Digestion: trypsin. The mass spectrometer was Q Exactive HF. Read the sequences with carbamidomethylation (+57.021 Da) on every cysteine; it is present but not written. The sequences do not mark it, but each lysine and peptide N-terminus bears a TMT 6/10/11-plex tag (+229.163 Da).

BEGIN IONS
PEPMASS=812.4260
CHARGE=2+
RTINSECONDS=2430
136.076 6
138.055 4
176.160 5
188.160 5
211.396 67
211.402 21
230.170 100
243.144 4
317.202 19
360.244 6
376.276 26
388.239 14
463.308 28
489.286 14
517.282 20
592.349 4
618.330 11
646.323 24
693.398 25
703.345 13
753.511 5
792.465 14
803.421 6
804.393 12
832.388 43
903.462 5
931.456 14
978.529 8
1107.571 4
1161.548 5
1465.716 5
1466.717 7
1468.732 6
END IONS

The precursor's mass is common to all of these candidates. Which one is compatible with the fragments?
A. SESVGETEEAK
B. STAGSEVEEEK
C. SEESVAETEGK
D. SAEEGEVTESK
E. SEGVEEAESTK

It's D: SAEEGEVTESK.

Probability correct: 0.99
Identified fragments: 376.276 is y1, 463.308 is y2, 592.349 is y3, 693.398 is y4, 792.465 is y5, 978.529 is y7, 1107.571 is y8, 317.202 is b1, 388.239 is b2, 517.282 is b3, 646.323 is b4, 703.345 is b5, 832.388 is b6, 931.456 is b7, 1161.548 is b9, 360.244 is a2, 489.286 is a3, 618.330 is a4, 804.393 is a6, 903.462 is a7, 803.421 is parent-H2O 2+, 230.170 is cleaved tag